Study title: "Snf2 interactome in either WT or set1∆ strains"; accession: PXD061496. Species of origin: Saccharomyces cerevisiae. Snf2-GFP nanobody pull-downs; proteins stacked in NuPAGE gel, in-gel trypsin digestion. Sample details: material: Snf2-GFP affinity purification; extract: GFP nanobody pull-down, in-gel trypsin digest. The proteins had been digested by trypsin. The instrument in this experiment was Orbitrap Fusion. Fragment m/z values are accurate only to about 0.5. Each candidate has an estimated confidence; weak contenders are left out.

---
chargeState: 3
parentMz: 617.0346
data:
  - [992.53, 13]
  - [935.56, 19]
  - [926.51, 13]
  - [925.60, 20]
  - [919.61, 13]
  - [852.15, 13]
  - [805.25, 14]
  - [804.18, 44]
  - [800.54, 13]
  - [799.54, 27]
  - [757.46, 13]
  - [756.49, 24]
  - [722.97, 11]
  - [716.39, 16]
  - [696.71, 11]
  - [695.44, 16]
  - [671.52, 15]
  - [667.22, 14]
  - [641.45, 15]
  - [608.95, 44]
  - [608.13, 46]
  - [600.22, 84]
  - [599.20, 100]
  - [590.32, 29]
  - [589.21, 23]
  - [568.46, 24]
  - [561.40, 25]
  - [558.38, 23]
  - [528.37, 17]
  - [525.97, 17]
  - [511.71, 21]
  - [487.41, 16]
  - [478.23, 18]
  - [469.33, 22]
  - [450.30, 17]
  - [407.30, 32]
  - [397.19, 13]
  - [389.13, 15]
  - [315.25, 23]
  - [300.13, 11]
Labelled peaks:
804.18  y14++
590.32  b10++
799.54  y7
558.38  y5
469.33  b8++
525.97  b9++
671.52  y6
852.15  b15++
800.54  y7 13C
300.13  y3-NH3
Potential peptides:
  IEDVRPNLIQIIQAVK (0.90)
Modifications: none
Calculated monoisotopic mass: 1848.0833 Da
Error: -0.7 ppm
Share of listed intensity explained: 23%
Source protein: Myosin-4 (MYO4, P32492)
Residues: 1346-1361
Taxon: Saccharomyces cerevisiae
Measured neutral mass: 1848.082 Da
Stretches of unproven order: I1-E2, D3-L8, I12-V15